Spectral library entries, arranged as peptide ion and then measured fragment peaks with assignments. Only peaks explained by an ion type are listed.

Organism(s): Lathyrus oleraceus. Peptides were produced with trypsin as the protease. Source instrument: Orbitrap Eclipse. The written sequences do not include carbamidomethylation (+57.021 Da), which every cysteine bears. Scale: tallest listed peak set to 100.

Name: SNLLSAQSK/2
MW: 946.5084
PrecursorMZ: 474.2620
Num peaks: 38
84.044 5 immonium Q-NH3
84.081 7 immonium K-NH3
86.096 24 immonium L/I
87.055 2 immonium N
101.071 5 immonium Q
129.102 11 y1-H2O
130.086 5 y1-NH3
147.113 10 y1
159.076 3 SA internal
174.087 8 a2
184.072 3 b2-H2O
185.056 16 b2-NH3
199.181 6 LL-CO internal
200.103 2 AQ internal
201.123 4 LS internal
202.082 100 b2
216.098 2 QS internal
216.134 4 y2-H2O
227.176 2 LL internal
234.145 19 y2
287.135 6 SAQ internal
287.172 3 a3
297.157 2 b3-H2O
298.141 5 b3-NH3
315.167 24 b3
344.193 7 y3-H2O
345.177 10 y3-NH3
362.204 11 y3
374.167 3 SAQS internal
400.219 4 LSAQ internal
433.241 18 y4
502.261 5 y5-H2O
503.245 3 y5-NH3
520.273 98 y5
615.346 5 y6-H2O
633.356 71 y6
728.430 2 y7-H2O
746.440 37 y7
ID confidence: 0.99

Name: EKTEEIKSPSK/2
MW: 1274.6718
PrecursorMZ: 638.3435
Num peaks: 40
129.102 30 y1-H2O
130.086 3 y1-NH3
147.113 5 y1
185.092 2 SP internal
234.145 5 y2
240.134 35 b2-H2O
258.145 8 b2
313.187 3 y3-H2O
331.198 15 y3
341.182 4 b3-H2O
359.193 5 b3
360.140 5 TEE internal
400.219 4 y4-H2O
418.230 20 y4
470.225 3 b4-H2O
473.227 3 TEEI internal
488.236 2 b4
500.770 2 y9-H2O 2+
509.774 6 y9 2+
528.315 2 y5-H2O
546.324 13 y5
564.817 3 y10-H2O 2+
573.822 13 y10 2+
599.267 5 b5-H2O
617.279 3 b5
629.338 100 parent-H2O 2+
629.830 3 parent-NH3 2+
659.408 12 y6
712.351 7 b6-H2O
730.361 3 b6
770.438 3 y7-H2O
788.450 12 y7
840.446 3 b7-H2O
858.454 4 b7
899.481 2 y8-H2O
917.491 17 y8
927.474 3 b8-H2O
945.484 5 b8
1000.526 7 y9-H2O
1018.539 43 y9
ID confidence: 0.99

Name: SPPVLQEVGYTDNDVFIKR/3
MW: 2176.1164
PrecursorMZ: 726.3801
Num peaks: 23
136.075 43 immonium Y
157.096 100 a2
175.118 49 y1
185.091 27 b2
282.143 17 b3
381.213 34 b4
494.297 31 b5
563.366 35 y4
662.434 28 y5
697.369 19 y18 3+
833.912 20 y14-NH3 2+
891.500 34 y7
898.962 29 y15 2+
907.493 26 b9
988.516 19 y8-H2O
997.023 70 y17 2+
997.525 100 y17 2+ 13C
1006.531 35 y8
1107.579 58 y9
1270.636 19 y10
1327.664 70 y11
1426.730 23 y12
1555.775 17 y13
ID confidence: 0.99

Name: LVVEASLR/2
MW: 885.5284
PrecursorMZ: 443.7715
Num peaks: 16
86.096 43 immonium L/I
158.092 2 y1-NH3
171.149 3 VV-CO internal
173.129 2 SL-CO internal
175.119 10 y1
185.165 58 a2
199.144 1 VV internal
201.124 3 SL internal
213.160 24 b2
312.229 1 b3
558.288 1 y5-NH3
575.314 38 y5
656.372 5 y6-H2O
657.355 2 y6-NH3
674.383 100 y6
773.450 16 y7
ID confidence: 0.95

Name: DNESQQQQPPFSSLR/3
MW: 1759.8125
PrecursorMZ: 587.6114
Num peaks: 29
101.071 4 immonium Q
120.081 10 immonium F
175.119 9 y1
201.123 6 SL internal
207.113 7 FS-CO internal
212.067 4 b2-H2O
213.051 4 b2-NH3
216.098 6 SQ internal
230.077 16 b2
235.108 19 FS internal
257.125 10 QQ internal
342.094 5 b3-NH3
344.158 4 SQQ internal
353.698 10 y6 2+
359.120 11 b3
402.225 39 y7 2+
428.142 4 b4-H2O
446.153 5 b4
462.268 11 y4
472.214 5 SQQQ internal
556.201 5 b5-H2O
574.212 5 b5
609.334 12 y5
702.271 6 b6
706.388 50 y6
786.414 8 y7-NH3
803.440 100 y7
914.470 8 y8-NH3
931.499 8 y8
ID confidence: 0.99